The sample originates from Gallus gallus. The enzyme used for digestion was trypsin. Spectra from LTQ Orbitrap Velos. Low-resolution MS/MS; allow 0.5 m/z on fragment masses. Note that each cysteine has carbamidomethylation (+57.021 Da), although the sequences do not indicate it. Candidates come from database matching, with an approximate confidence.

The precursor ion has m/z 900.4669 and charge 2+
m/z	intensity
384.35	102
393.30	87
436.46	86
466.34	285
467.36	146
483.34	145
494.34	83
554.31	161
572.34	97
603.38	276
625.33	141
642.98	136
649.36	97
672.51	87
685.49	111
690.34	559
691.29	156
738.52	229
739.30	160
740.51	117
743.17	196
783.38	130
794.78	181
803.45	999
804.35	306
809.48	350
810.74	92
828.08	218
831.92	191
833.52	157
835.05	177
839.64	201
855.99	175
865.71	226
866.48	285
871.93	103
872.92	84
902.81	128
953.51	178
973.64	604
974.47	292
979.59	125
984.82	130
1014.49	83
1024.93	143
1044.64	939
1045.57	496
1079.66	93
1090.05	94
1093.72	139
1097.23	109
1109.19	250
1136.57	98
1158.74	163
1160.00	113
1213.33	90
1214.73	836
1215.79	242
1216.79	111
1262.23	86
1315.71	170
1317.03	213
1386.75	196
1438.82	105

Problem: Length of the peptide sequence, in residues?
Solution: Residue count: 18.

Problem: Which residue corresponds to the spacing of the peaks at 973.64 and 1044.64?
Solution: The gap is 71.00, which matches alanine (A), residue mass 71.04.

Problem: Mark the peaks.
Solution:
466.34: y3 +MCR
603.38: y4 +H
690.34: y5 +S
803.45: y6 +L
973.64: y8 +AV
1044.64: y9 +A
1214.73: y11 +GL
1315.71: y12 +T
1386.75: y13 +A
738.52: b9-18
809.48: b10-18
979.59: b12-18
691.29: y5+i
804.35: y6+i
974.47: y8+i
1045.57: y9+i
1215.79: y11+i

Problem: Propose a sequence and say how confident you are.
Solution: {"AAALSATGLAAVLSHMCR": "very strong, 99%"}

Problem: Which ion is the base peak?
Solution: m/z 803.45 corresponds to y6, i.e. the last 6 residues (LSHMCR), charge 1+.

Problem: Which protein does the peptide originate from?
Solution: hexokinase (HK3, A0A8V0Y5M6), residues 519 to 536.

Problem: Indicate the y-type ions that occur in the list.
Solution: y3, y4, y5, y6, y8, y9, y11, y12 and y13.